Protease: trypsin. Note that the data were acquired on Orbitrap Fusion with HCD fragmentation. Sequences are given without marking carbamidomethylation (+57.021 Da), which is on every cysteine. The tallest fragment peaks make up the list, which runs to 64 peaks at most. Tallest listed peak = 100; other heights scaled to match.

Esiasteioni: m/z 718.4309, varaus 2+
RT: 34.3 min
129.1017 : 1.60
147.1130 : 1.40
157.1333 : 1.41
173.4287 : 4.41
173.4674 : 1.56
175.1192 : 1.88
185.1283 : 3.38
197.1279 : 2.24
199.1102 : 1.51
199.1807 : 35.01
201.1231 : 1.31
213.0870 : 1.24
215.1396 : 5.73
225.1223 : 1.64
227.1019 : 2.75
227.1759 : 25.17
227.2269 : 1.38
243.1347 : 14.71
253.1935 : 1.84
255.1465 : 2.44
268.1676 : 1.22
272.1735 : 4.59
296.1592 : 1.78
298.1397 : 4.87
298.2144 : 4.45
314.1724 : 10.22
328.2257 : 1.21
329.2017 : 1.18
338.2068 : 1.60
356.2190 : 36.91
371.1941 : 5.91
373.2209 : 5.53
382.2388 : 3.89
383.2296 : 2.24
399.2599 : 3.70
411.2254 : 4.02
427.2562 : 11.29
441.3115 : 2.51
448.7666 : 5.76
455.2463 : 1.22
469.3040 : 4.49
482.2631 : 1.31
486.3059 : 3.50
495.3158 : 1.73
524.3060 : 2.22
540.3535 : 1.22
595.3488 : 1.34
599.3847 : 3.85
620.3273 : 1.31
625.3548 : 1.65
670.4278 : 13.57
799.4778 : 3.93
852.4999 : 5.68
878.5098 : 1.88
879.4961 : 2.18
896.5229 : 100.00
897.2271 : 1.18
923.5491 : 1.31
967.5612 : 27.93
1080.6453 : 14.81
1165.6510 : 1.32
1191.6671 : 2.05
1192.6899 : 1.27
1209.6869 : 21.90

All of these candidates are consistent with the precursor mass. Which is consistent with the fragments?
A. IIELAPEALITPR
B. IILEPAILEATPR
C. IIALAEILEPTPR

A: IIELAPEALITPR.

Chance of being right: 99%
Peak labels:
- 157.1333: int(LA-CO)
- 175.1192: y1
- 185.1283: int(LA)
- 197.1279: int(IT-H2O)
- 199.1102: int(TP)
- 199.1807: a2
- 215.1396: int(IT)
- 225.1223: int(IE-H2O)
- 227.1019: int(PE)
- 227.1759: b2
- 243.1347: int(IE)
- 255.1465: y2-NH3
- 272.1735: y2
- 296.1592: int(ELA-H2O)
- 298.1397: int(APE)
- 298.2144: int(ALI)
- 314.1724: int(ELA)
- 328.2257: a3
- 338.2068: b3-H2O
- 356.2190: b3
- 373.2209: y3
- 399.2599: int(ALIT)
- 411.2254: int(ELAP)
- 427.2562: int(IELA)
- 441.3115: a4
- 448.7666: y8(2+)
- 469.3040: b4
- 486.3059: y4
- 524.3060: int(PEALI)
- 599.3847: y5
- 625.3548: int(PEALIT)
- 670.4278: y6
- 799.4778: y7
- 878.5098: y8-H2O
- 879.4961: y8-NH3
- 896.5229: y8
- 967.5612: y9
- 1080.6453: y10
- 1191.6671: y11-H2O
- 1209.6869: y11